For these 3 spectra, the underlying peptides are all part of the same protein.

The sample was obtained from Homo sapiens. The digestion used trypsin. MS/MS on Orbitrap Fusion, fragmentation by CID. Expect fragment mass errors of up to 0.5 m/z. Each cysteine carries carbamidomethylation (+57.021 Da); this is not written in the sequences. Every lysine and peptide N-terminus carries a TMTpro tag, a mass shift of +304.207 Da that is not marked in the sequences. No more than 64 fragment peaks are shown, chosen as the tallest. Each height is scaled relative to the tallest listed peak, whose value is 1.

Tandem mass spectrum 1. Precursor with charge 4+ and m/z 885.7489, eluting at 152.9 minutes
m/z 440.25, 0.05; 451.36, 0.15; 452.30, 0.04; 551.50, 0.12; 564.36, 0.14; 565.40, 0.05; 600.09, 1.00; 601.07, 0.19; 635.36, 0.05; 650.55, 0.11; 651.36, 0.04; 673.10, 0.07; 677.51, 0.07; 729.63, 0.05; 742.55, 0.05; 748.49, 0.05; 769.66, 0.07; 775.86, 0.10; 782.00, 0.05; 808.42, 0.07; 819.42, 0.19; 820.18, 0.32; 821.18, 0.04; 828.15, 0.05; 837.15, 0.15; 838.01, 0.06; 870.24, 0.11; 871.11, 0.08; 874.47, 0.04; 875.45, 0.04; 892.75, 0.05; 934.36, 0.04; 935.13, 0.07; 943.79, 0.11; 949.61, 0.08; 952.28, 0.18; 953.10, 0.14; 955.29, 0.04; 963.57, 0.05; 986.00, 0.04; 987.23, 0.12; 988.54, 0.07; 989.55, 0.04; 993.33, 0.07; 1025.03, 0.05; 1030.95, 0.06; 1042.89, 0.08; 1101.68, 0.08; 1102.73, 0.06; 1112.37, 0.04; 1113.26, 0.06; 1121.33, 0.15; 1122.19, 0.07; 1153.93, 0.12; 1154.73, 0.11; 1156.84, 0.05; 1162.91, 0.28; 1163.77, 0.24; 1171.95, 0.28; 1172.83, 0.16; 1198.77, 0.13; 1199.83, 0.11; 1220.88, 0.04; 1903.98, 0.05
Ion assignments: 451.36 = y(1) | 564.36 = y(2) | 677.51 = y(3) | 808.42 = y(4) | 1198.77 = y(8) | 600.09 = y(8)++ | 650.55 = y(9)++ | 819.42 = y(12)++ | 870.24 = y(13)++ | 875.45 = b(6) | 988.54 = b(7) | 837.15 = b(13)++ | 952.28 = b(15)++ | 1121.33 = b(18)++ | 1171.95 = b(19)++ | 742.55 = b(5)-H2O | 828.15 = b(13)-H2O++ | 1162.91 = b(19)-H2O++ | 551.50 = y(7)++ or b(8)++ | 1101.68 = y(7) or b(8) | 452.30 = y(1) isotope | 565.40 = y(2) isotope | 989.55 = b(7) isotope | 1199.83 = y(8) isotope
Best hit: DGLLGDILQDLNTETPQITPPPVMILK
How sure: very strong, 99%

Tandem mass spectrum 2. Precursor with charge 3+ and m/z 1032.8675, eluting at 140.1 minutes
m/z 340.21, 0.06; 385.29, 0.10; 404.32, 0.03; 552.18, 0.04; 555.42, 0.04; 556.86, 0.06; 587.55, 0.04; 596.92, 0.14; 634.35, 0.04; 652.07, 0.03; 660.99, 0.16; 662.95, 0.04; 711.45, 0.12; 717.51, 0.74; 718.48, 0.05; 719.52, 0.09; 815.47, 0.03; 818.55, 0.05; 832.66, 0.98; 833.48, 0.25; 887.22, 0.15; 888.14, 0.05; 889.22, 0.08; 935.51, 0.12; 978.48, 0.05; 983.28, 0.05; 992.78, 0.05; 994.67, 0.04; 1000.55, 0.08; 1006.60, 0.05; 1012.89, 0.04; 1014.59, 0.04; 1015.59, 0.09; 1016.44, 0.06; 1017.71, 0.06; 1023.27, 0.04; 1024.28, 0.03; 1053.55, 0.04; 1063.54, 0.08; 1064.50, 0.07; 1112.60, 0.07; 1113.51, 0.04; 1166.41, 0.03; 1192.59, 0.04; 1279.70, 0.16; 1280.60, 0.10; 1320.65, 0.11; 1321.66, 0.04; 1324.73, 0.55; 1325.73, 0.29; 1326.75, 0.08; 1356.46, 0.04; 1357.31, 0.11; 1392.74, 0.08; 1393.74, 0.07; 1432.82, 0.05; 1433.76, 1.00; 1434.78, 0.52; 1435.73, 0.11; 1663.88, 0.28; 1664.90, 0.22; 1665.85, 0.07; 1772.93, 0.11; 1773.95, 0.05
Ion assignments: 385.29 = y(3) | 555.42 = y(5) | 815.47 = y(7) | 1015.59 = y(9) | 1112.60 = y(10) | 556.86 = y(10)++ | 1324.73 = y(12) | 662.95 = y(12)++ | 719.52 = y(13)++ | 1663.88 = y(15) | 832.66 = y(15)++ | 889.22 = y(16)++ | 1017.71 = y(18)++ | 404.32 = b(1) | 634.35 = b(3) | 935.51 = b(6) | 1063.54 = b(7) | 1192.59 = b(8) | 596.92 = b(8)++ | 1320.65 = b(9) | 660.99 = b(9)++ | 1433.76 = b(10) | 717.51 = b(10)++ | 1772.93 = b(13) | 887.22 = b(13)++ | 1016.44 = y(9) isotope | 1064.50 = b(7) isotope | 1113.51 = y(10) isotope | 1321.66 = b(9) isotope | 1325.73 = y(12) isotope | 1434.78 = b(10) isotope | 1664.90 = y(15) isotope | 1773.95 = b(13) isotope
Best hit: VTEDGEQEQIPELPDPSLEMGILPR
How sure: very strong, 99%

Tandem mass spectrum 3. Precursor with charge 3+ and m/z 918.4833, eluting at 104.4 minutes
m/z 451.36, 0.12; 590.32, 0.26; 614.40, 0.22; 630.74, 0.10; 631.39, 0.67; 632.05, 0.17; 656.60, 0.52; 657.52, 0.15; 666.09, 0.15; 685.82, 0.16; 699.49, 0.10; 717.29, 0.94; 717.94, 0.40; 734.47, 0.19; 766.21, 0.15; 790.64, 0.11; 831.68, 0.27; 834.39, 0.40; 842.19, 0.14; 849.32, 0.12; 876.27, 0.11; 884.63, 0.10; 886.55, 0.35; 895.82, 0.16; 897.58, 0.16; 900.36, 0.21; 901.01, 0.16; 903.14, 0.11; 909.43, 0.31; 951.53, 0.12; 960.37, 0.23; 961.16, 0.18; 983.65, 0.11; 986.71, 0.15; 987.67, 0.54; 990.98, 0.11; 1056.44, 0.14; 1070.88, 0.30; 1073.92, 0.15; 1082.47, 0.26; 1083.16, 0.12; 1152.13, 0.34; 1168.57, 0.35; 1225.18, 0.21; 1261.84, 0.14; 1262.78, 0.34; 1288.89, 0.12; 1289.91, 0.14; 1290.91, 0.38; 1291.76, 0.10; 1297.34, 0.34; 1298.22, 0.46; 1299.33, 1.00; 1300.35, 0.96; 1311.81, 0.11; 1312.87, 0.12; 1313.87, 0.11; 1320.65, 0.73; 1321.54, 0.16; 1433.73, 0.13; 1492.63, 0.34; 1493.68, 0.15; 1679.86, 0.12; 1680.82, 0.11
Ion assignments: 451.36 = y(1) | 614.40 = y(2) | 1261.84 = y(5) | 631.39 = y(5)++ | 1433.73 = y(7) | 831.68 = y(9)++ | 960.37 = y(11)++ | 1082.47 = y(13)++ | 1168.57 = y(15)++ | 590.32 = b(3) | 834.39 = b(5) | 1320.65 = b(9) | 1492.63 = b(11) | 1070.88 = b(14)++ | 1152.13 = b(15)++ | 951.53 = y(11)-H2O++ | 1321.54 = b(9) isotope | 1493.68 = b(11) isotope
Best hit: LGDEDEEIDGDTNKYK
How sure: very strong, 99%

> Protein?
DNA polymerase alpha catalytic subunit (POLA1, P09884).

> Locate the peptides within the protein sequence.
DGLLGDILQDLNTETPQITPPPVMILK (156-182), LGDEDEEIDGDTNKYK (816-831), VTEDGEQEQIPELPDPSLEMGILPR (889-913).

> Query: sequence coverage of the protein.
covered=68; length=1462 residues; coverage=5%